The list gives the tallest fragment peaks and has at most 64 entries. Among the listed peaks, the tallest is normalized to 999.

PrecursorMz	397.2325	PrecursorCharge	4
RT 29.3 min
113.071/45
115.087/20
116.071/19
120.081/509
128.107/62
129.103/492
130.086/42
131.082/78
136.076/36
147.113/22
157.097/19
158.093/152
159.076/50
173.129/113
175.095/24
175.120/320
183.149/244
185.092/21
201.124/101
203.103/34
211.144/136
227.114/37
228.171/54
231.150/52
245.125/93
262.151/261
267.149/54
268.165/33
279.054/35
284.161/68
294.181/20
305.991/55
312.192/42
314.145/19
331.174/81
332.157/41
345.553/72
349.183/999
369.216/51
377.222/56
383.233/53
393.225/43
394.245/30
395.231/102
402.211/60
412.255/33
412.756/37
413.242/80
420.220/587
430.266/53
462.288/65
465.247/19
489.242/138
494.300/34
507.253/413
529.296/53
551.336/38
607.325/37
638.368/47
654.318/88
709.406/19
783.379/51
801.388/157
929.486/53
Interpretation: KVTTVKKFFSASSR, 0.99
Modifications: none
Theoretical neutral mass: 1584.8988 Da
Precursor mass error: +1.3 ppm
Backbone bonds with an ion: 11 of 13
Protein match: Rab5 GDP/GTP exchange factor (RABGEF1, Q9UJ41)
Location: 97-110
Protein's organism: Homo sapiens
Precursor neutral mass: 1584.901 Da
Stretches of unproven order: K1-V2
Assigned peaks: {"120.081": "Imm-F", "131.082": "int SA-CO", "158.093": "y1-NH3", "159.076": "int SA", "173.129": "int VT-CO", "175.095": "y3²⁺", "175.120": "y1", "185.092": "int TT-H2O", "201.124": "int VT", "203.103": "int TT", "211.144": "b2-NH3", "228.171": "b2", "245.125": "y2-NH3", "262.151": "y2", "312.192": "b3-NH3", "331.174": "y3-H2O", "332.157": "y3-NH3", "349.183": "y3", "402.211": "y4-H2O", "412.255": "b4-H2O", "420.220": "y4", "430.266": "b4", "465.247": "y8²⁺", "489.242": "y5-H2O", "507.253": "y5", "529.296": "y9²⁺", "551.336": "int KKFF", "654.318": "y6", "783.379": "y7-H2O", "801.388": "y7", "929.486": "y8"}

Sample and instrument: The specimen is from Homo sapiens. The protease used was trypsin. Method used for fragmentation: HCD.